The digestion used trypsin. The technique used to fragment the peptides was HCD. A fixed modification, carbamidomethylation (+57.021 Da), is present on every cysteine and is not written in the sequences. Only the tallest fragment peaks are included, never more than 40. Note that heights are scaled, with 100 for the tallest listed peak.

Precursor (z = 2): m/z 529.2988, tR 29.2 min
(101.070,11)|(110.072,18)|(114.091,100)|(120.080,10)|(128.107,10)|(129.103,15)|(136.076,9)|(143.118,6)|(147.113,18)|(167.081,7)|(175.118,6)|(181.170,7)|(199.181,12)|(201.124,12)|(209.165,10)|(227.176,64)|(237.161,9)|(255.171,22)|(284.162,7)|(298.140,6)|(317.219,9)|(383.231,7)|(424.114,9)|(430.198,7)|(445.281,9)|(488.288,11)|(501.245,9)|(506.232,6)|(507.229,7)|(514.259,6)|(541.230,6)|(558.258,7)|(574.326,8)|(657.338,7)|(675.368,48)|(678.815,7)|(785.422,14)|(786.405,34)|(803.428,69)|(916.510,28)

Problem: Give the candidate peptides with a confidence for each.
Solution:
- (ac)-VLQTEQAVK (prob. 99%)

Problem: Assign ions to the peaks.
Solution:
101.070,imm Q
114.091,a(1)
129.103,y(1)-H2O
147.113,y(1)
227.176,a(2)
237.161,b(2)-H2O
255.171,b(2)
317.219,y(3)
383.231,b(3)
445.281,y(4)
574.326,y(5)
675.368,y(6)
785.422,y(7)-H2O
786.405,y(7)-NH3
803.428,y(7)
916.510,y(8)

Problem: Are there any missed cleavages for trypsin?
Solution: No, none.

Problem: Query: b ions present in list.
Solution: b2 and b3.